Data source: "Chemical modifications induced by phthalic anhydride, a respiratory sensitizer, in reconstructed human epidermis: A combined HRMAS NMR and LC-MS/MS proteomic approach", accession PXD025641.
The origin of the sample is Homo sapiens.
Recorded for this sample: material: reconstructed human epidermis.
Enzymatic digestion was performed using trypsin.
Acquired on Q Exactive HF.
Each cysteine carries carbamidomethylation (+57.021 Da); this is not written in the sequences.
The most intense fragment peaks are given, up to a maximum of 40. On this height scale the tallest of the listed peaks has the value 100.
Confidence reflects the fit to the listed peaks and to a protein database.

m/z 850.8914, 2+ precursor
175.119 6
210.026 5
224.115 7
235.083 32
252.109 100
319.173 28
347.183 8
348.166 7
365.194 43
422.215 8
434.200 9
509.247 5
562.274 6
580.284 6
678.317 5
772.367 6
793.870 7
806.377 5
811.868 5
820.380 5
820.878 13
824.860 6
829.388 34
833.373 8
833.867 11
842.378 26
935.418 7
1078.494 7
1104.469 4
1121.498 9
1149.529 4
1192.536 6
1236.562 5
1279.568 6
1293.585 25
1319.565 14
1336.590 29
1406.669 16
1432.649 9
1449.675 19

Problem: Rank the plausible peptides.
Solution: NHLGSAWEQSR[+0.9840]DGSR (confidence 90%)

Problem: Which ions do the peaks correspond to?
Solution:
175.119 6 y(1)+
210.026 5 ?
224.115 7 a(2)+
235.083 32 b(2)-NH3+
252.109 100 b(2)+
319.173 28 y(3)+
347.183 8 b(3)-H2O+
348.166 7 b(3)-NH3+
365.194 43 b(3)+
422.215 8 b(4)+
434.200 9 y(4)+
509.247 5 b(5)+
562.274 6 b(6)-H2O+
580.284 6 b(6)+
678.317 5 y(6)+
772.367 6 ?
793.870 7 y(14)++
806.377 5 y(7)+
811.868 5 ?
820.380 5 ?
820.878 13 ?
824.860 6 ?
829.388 34 ?
833.373 8 ?
833.867 11 ?
842.378 26 prec-NH3++
935.418 7 y(8)+
1078.494 7 ?
1104.469 4 y(9)-NH3+
1121.498 9 y(9)+
1149.529 4 ?
1192.536 6 y(10)+
1236.562 5 ?
1279.568 6 y(11)+
1293.585 25 ?
1319.565 14 y(12)-NH3+
1336.590 29 y(12)+
1406.669 16 ?
1432.649 9 y(13)-NH3+
1449.675 19 y(13)+